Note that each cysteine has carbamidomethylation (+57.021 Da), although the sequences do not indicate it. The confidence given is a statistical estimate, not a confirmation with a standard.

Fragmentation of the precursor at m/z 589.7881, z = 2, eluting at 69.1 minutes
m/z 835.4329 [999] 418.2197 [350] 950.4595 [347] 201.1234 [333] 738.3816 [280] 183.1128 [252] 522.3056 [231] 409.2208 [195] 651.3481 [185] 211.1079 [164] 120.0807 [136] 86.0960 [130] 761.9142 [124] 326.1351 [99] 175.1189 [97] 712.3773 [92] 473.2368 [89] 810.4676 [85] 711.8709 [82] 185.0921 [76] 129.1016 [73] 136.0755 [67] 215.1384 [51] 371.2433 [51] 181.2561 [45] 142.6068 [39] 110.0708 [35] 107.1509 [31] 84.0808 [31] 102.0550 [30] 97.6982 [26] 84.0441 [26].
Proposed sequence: EVDPSELFSR - 99%
Mods: none | Chemical formula: C51H79N13O19 | Monoisotopic mass: 1177.5615 Da | Mass error: +0.1 ppm | Explained intensity: 76%
Peak labels:
m/z 835.4329 [999] [y7] 418.2197 [350] [y7(2+)] 950.4595 [347] [y8] 201.1234 [333] [a2] 738.3816 [280] [y6] 183.1128 [252] [n/a] 522.3056 [231] [y4] 409.2208 [195] [y3] 651.3481 [185] [y5] 211.1079 [164] [b2-H2O] 120.0807 [136] [imm(F)] 86.0960 [130] [imm(L/I)] 761.9142 [124] [n/a] 326.1351 [99] [b3-H2O] 175.1189 [97] [y1] 712.3773 [92] [n/a] 473.2368 [89] [n/a] 810.4676 [85] [n/a] 711.8709 [82] [n/a] 185.0921 [76] [int PS] 129.1016 [73] [n/a] 136.0755 [67] [n/a] 215.1384 [51] [n/a] 371.2433 [51] [n/a] 181.2561 [45] [n/a] 142.6068 [39] [n/a] 110.0708 [35] [n/a] 107.1509 [31] [n/a] 84.0808 [31] [n/a] 102.0550 [30] [a1] 97.6982 [26] [n/a] 84.0441 [26] [imm(E-H2O)].

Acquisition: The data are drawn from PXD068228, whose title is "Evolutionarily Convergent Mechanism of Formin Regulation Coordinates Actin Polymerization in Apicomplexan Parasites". The sample material stems from Toxoplasma gondii ME49. Sample conditions: strain: ME49; extract: in-gel tryptic digest. The proteins had been digested by trypsin. Which instrument? Orbitrap Eclipse.